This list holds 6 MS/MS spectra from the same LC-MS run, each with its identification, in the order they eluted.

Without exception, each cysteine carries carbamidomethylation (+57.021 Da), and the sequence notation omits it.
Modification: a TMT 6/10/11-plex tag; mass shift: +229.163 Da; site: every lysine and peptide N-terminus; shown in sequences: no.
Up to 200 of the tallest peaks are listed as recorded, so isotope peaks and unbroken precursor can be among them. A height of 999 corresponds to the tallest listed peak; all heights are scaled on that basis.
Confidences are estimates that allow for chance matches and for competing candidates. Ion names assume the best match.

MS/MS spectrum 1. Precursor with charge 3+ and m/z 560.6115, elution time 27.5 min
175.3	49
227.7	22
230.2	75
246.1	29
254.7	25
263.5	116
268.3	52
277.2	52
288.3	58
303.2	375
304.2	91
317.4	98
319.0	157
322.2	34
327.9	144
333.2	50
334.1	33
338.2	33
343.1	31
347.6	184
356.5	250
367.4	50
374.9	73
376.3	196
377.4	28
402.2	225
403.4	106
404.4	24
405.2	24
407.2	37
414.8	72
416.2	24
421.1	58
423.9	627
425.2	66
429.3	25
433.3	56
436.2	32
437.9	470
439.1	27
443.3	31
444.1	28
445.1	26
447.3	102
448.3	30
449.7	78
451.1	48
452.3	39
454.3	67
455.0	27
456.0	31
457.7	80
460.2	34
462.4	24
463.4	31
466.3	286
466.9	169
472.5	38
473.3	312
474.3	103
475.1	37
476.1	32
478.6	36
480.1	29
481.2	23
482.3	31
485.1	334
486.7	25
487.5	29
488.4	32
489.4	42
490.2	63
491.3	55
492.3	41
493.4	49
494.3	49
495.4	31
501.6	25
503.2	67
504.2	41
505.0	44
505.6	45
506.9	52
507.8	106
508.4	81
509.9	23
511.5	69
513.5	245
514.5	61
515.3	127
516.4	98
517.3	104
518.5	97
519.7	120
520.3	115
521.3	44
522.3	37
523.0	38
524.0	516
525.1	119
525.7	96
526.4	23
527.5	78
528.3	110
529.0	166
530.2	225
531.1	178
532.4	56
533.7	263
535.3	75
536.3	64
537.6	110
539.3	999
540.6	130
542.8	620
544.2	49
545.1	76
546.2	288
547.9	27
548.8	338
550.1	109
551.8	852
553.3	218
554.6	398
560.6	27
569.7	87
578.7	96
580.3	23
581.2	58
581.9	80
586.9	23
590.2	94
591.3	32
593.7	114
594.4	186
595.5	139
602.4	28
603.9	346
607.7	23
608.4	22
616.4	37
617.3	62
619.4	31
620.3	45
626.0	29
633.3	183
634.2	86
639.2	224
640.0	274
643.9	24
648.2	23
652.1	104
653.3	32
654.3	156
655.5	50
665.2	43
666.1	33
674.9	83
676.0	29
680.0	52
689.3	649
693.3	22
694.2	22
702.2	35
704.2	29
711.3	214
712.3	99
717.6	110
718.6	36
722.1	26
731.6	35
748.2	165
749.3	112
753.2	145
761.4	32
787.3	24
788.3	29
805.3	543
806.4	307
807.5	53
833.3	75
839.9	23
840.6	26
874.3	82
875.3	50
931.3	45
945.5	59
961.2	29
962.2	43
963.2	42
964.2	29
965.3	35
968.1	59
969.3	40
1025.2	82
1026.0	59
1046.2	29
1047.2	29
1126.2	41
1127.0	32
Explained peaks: 246.1: y2+, 303.2: y3+, 402.2: y4+, 473.3: y5+, 633.3: y6+, 317.4: y6++, 805.3: y8+, 485.1: y9++, 513.5: y10++, 454.3: b2+, 553.3: b3+, 654.3: b4+, 327.9: b4++, 711.3: b5+, 356.5: b5++, 437.9: b6++, 466.3: b7++, 524.0: b8++, 603.9: b9++, 639.2: b10++, 689.3: b11++, 717.6: b12++, 554.6: prec-H2O+++, 474.3: y5+ iso1, 634.2: y6+ iso1, 655.5: b4+ iso1, 712.3: b5+ iso1, 806.4: y8+ iso1
Proposed sequence: HSVTGYGDCAVGAR selected as M+1 (confidence 99%)
Monoisotopic mass: 1677.8096 Da
Share of listed intensity explained: 33%
Cleavages seen: 11 of 13
Organism: Homo sapiens

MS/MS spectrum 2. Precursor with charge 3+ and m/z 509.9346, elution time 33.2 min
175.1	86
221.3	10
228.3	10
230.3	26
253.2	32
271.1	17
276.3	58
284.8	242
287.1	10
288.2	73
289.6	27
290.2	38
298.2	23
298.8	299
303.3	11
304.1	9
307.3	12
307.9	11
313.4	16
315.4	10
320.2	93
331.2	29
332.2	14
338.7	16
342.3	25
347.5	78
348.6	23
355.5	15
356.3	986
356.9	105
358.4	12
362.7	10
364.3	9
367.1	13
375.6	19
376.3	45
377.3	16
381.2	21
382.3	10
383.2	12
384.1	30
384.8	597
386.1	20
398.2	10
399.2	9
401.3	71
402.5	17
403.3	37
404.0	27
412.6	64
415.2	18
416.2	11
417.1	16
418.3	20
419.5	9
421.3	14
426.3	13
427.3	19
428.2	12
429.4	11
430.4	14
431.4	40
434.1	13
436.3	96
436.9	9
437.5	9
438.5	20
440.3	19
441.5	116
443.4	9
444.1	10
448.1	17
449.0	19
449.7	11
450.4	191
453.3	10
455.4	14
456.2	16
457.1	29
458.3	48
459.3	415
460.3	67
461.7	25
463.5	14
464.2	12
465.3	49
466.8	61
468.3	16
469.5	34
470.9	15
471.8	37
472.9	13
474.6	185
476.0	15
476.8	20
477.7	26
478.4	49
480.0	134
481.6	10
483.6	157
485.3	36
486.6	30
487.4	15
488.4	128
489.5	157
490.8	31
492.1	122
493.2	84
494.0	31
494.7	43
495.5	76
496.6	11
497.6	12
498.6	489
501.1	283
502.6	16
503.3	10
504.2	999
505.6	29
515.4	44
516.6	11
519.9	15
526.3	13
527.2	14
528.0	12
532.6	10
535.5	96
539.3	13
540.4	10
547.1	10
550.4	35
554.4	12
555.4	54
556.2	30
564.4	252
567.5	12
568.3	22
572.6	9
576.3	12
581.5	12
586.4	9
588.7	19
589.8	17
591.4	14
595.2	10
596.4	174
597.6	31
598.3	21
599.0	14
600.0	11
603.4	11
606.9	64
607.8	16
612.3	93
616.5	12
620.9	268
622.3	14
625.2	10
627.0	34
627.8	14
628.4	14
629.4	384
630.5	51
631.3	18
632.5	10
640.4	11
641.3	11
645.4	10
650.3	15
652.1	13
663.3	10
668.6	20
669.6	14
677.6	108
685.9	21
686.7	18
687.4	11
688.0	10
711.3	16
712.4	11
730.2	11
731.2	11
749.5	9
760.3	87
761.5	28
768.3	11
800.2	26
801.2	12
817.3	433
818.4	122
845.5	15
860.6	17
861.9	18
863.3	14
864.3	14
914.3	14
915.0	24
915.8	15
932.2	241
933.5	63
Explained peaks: 175.1: y1+, 288.2: y2+, 401.3: y3+, 515.4: y4+, 629.4: y5+, 760.3: y6+, 817.3: y7+, 466.8: y8++, 535.5: y9++, 331.2: b1+, 459.3: b2+, 596.4: b3+, 298.8: b3++, 356.3: b4++, 384.8: b5++, 450.4: b6++, 564.4: b8++, 620.9: b9++, 677.6: b10++, 431.4: a2+, 504.2: prec-H2O+++, 402.5: y3+ iso1, 460.3: b2+ iso1, 516.6: y4+ iso1, 597.6: b3+ iso1, 630.5: y5+ iso1, 761.5: y6+ iso1, 818.4: y7+ iso1
Proposed sequence: TQHN[Deamidated]GMNNIIR (confidence 99%)
Monoisotopic mass: 1526.7827 Da
Precursor mass error: -0.4 ppm
Share of listed intensity explained: 51%
Cleavages seen: 10 of 10
Organism: Homo sapiens

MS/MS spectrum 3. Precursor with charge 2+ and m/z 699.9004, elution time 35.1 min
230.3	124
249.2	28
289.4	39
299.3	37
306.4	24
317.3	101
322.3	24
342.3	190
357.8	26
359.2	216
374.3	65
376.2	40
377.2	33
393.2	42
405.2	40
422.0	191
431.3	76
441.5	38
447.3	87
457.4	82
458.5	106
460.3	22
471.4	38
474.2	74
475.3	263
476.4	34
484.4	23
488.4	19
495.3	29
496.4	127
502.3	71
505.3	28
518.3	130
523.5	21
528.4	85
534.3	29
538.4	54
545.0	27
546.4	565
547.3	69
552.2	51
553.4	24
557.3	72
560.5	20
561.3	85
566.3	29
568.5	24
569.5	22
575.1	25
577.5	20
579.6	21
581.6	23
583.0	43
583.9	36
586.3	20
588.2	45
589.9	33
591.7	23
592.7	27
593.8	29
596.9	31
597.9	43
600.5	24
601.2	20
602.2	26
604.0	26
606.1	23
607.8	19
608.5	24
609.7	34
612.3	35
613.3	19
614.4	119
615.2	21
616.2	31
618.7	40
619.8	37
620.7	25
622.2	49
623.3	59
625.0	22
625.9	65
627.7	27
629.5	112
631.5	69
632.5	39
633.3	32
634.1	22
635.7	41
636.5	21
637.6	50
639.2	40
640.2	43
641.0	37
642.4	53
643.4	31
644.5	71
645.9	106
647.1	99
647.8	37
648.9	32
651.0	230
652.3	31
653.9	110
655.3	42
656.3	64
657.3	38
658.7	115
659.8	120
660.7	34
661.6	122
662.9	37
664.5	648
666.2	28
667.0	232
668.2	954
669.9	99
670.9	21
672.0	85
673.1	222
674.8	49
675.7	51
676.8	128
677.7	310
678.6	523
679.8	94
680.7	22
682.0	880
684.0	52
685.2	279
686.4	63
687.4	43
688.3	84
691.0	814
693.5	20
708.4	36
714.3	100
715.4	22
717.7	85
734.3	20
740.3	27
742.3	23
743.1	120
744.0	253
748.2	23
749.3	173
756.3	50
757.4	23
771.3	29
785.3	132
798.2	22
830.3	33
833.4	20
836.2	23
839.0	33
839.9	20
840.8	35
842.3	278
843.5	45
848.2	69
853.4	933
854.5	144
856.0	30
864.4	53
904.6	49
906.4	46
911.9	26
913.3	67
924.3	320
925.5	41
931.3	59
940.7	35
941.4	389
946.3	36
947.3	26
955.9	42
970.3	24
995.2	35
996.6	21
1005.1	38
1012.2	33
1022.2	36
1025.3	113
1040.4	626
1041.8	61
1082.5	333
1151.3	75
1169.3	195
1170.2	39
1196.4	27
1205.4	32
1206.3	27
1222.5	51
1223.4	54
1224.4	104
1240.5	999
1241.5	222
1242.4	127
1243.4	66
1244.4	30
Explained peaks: 359.2: y3+, 557.3: y5+, 614.4: y6+, 685.2: y7+, 756.3: y8+, 853.4: y9+, 924.3: y10+, 1025.3: y11+, 1082.5: y12+, 317.3: b1+, 475.3: b3+, 546.4: b4+, 714.3: b6+, 785.3: b7+, 842.3: b8+, 941.4: b9+, 1040.4: b10+, 1224.4: b12+, 447.3: a3+, 518.3: a4+, 691.0: prec-H2O++, 476.4: b3+ iso1, 547.3: b4+ iso1, 715.4: b6+ iso1, 854.5: y9+ iso1, 925.5: y10+ iso1
Proposed sequence: SGTAPAAGVVPSR (confidence 99%)
Monoisotopic mass: 1397.7830 Da
Precursor mass error: +2.3 ppm
Share of listed intensity explained: 32%
Cleavages seen: 11 of 12
Organism: Homo sapiens

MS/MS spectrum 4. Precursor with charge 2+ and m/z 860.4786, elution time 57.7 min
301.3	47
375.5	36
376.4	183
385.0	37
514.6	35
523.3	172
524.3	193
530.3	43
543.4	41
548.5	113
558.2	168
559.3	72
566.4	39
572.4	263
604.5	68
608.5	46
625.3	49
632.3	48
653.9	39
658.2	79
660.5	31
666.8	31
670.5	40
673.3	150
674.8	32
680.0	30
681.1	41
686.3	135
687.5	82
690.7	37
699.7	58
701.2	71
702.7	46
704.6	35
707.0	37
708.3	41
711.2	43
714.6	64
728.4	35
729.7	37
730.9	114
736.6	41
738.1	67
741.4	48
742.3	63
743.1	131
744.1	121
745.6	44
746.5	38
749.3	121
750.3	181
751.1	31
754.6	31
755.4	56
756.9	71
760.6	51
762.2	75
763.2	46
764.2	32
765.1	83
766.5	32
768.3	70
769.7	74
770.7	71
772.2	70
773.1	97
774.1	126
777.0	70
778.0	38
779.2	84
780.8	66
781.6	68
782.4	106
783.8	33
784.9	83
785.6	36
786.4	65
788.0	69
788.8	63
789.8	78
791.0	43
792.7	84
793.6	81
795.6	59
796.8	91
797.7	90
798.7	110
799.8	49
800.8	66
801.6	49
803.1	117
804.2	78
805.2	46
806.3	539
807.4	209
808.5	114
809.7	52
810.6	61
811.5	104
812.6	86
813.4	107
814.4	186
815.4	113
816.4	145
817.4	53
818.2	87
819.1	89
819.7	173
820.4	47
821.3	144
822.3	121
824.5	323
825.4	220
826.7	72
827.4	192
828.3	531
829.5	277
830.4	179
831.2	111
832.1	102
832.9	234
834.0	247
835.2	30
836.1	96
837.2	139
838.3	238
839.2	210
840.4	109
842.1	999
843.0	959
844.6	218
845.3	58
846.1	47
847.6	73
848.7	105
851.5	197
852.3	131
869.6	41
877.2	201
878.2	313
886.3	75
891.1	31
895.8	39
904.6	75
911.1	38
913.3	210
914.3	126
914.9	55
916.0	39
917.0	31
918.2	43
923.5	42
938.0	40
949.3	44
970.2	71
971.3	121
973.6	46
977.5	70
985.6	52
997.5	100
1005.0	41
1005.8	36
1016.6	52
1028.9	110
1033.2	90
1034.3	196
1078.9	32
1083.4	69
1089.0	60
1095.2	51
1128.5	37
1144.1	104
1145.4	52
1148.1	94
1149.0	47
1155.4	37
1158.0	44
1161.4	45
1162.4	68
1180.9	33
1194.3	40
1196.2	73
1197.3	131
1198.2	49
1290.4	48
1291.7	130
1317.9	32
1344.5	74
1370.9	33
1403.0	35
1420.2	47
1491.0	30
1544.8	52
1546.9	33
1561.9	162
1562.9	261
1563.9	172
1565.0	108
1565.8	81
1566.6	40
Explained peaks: 523.3: y2+, 749.3: y4+, 806.3: y5+, 877.2: y6+, 1033.2: y8+, 1161.4: y9+, 1290.4: y10+, 558.2: b3+, 686.3: b4+, 743.1: b5+, 842.1: b6+, 913.3: b7+, 658.2: a4+, 559.3: b3+ iso1, 807.4: y5+ iso1, 914.3: b7+ iso1
Proposed sequence: AQEQGVAGPEFK selected as M+1 (confidence 95%)
Monoisotopic mass: 1717.9405 Da
Share of listed intensity explained: 17%
Cleavages seen: 8 of 11
Organism: Homo sapiens

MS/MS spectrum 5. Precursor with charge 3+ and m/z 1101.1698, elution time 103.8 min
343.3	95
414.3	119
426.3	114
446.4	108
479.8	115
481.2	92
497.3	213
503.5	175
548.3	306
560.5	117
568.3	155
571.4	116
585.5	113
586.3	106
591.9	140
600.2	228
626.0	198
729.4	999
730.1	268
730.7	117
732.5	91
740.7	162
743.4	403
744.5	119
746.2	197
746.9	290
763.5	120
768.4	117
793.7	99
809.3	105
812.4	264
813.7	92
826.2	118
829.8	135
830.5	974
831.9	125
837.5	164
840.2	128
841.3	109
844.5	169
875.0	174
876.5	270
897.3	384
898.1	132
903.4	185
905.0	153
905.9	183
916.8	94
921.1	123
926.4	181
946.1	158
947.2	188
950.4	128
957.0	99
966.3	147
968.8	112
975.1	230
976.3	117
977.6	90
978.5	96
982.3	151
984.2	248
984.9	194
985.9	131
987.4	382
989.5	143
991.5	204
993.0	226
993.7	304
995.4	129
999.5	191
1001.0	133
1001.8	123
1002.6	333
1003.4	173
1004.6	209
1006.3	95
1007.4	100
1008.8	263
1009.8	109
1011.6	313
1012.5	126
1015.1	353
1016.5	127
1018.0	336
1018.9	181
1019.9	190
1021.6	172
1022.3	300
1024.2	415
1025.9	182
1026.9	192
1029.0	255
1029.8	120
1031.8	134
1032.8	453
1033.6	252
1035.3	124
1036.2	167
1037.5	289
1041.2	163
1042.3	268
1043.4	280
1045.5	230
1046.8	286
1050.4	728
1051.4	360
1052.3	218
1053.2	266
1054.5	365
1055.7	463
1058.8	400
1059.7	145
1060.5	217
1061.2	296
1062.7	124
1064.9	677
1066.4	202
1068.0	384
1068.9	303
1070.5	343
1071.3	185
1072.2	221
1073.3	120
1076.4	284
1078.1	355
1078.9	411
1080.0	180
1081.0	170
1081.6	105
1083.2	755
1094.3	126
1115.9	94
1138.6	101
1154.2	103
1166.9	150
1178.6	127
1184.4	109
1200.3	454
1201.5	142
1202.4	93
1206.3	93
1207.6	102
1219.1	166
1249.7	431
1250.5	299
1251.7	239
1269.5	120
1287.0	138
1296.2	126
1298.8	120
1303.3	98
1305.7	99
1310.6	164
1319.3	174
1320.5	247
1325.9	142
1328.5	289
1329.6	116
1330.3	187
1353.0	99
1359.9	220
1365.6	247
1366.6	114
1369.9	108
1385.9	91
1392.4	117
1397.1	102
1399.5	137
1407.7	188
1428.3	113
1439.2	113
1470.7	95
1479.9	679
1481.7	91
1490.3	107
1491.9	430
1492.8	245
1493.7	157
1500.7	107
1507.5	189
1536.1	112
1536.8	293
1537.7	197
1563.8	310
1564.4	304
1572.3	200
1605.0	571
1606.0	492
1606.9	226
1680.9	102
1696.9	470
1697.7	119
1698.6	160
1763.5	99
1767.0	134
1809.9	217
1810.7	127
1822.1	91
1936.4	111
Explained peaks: 585.5: y4+, 743.4: y6+, 830.5: y7+, 993.7: y8+, 1365.6: y12+, 740.7: y13++, 1536.8: y14+, 1696.9: y15+, 1809.9: y16+, 987.4: y17++, 1287.0: y23++, 343.3: b1+, 503.5: b2+, 729.4: b4+, 1491.9: b11+, 1605.0: b12+, 968.8: b15++, 1054.5: b17++, 1507.5: b25++, 1563.8: b26++, 1479.9: y26++ or y13+, 744.5: y6+ iso1, 1366.6: y12+ iso1, 1492.8: b11+ iso1, 1537.7: y14+ iso1, 1606.0: b12+ iso1, 1697.7: y15+ iso1, 1810.7: y16+ iso1
Proposed sequence: ICPEPASSEQYLCGNDGVTYSSACHLR selected as M+1 (confidence 98%)
Monoisotopic mass: 3299.4848 Da
Share of listed intensity explained: 21%
Cleavages seen: 16 of 26
Organism: Homo sapiens

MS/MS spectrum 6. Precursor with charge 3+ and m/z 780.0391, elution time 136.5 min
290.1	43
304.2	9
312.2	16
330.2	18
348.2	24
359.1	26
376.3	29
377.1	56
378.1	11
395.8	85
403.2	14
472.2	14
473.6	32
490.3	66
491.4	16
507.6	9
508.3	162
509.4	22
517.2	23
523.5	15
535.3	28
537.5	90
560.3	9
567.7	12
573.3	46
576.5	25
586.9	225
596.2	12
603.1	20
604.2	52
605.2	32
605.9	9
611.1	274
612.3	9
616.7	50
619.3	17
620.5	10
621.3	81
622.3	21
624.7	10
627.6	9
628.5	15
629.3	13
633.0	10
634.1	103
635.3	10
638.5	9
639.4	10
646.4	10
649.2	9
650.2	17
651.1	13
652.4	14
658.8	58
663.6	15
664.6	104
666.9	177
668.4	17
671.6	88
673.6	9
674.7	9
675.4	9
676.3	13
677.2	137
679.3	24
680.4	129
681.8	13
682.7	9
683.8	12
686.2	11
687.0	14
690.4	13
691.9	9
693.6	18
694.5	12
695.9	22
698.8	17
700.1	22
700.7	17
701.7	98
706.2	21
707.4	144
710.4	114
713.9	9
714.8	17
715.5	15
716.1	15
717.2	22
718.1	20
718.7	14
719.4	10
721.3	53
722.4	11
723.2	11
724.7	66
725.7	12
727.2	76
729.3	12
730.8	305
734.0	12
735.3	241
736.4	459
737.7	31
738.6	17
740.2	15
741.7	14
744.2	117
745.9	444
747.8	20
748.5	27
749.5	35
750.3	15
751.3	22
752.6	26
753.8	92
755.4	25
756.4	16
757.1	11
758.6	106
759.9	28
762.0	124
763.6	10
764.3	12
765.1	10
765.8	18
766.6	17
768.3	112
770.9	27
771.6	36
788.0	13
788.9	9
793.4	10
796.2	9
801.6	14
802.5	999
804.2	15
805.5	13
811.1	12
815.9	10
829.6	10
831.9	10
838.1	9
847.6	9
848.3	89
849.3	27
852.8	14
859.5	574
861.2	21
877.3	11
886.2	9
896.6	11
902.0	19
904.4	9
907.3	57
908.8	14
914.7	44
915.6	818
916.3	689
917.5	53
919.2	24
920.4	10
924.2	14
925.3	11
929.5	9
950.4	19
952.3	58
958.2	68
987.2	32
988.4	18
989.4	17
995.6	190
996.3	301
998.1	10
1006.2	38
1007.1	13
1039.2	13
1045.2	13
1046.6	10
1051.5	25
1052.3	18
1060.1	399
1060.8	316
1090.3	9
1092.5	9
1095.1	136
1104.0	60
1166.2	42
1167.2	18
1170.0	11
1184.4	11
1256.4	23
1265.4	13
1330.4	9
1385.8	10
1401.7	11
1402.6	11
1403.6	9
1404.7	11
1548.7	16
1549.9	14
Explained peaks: 348.2: y3+, 508.3: y4+, 621.3: y5+, 735.3: y6+, 848.3: y7+, 634.1: b4+, 395.8: b5++, 537.5: b8++, 586.9: b9++, 666.9: b10++, 710.4: b11++, 745.9: b12++, 802.5: b13++, 859.5: b14++, 915.6: b15++, 996.3: b16++, 1060.8: b17++, 1104.0: b18++, 490.3: y4-H2O+, 1095.1: b18-H2O++, 701.7: b11-H2O++ or b11-NH3++, 491.4: y4-H2O+ iso1, 509.4: y4+ iso1, 622.3: y5+ iso1, 635.3: b4+ iso1, 849.3: y7+ iso1
Proposed sequence: GEMSRPGEVCSALNLCESL (confidence 99%)
Monoisotopic mass: 2337.0966 Da
Precursor mass error: -0.5 ppm
Share of listed intensity explained: 45%
Cleavages seen: 13 of 18
Organism: Homo sapiens

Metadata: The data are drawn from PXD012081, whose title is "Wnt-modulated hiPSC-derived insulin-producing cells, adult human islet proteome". Sample species: Homo sapiens. Recorded for this sample: run type: fraction series; material: hiPSC-derived pancreatic endocrine cells and adult pancreatic islets (mixed in TMT pool); extract: basic pH reversed-phase peptide fraction. The protease here was trypsin. Precursors were fragmented using CID; instrument: Orbitrap Fusion. Fragments were measured at unit resolution, so match them within 0.5 m/z.